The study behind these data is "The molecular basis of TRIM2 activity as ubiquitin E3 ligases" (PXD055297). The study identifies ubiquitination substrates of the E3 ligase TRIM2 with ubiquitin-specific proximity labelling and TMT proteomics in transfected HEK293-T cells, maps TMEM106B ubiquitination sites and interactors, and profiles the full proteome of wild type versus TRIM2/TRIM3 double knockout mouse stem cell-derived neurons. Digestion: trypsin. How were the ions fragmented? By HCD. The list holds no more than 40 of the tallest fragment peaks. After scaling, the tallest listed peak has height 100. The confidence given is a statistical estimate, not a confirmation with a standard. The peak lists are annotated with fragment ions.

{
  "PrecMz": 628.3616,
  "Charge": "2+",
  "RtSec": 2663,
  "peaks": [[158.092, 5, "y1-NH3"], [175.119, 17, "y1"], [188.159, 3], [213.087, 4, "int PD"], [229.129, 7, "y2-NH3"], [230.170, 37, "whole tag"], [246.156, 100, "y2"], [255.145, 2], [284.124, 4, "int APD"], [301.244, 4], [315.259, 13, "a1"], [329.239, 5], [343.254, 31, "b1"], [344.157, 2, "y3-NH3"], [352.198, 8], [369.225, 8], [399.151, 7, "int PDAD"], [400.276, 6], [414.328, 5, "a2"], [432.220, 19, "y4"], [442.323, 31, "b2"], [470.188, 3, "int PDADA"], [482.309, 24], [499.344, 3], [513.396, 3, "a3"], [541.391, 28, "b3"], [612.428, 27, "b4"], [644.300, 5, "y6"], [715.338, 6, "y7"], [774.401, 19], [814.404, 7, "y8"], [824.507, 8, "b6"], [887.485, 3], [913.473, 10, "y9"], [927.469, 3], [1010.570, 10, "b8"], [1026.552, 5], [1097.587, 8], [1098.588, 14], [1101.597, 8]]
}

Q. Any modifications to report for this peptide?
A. Modified: yes (a TMT 6/10/11-plex tag on the N-terminus).

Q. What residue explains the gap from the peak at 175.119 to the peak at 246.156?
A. The match is alanine (A): gap 71.037, residue mass 71.037.

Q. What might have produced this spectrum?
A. [TMT6plex]-LVVAPDADAR
Est. probability: 99%
Not ruled out: -

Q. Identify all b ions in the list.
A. b1, b2, b3, b4, b6 and b8.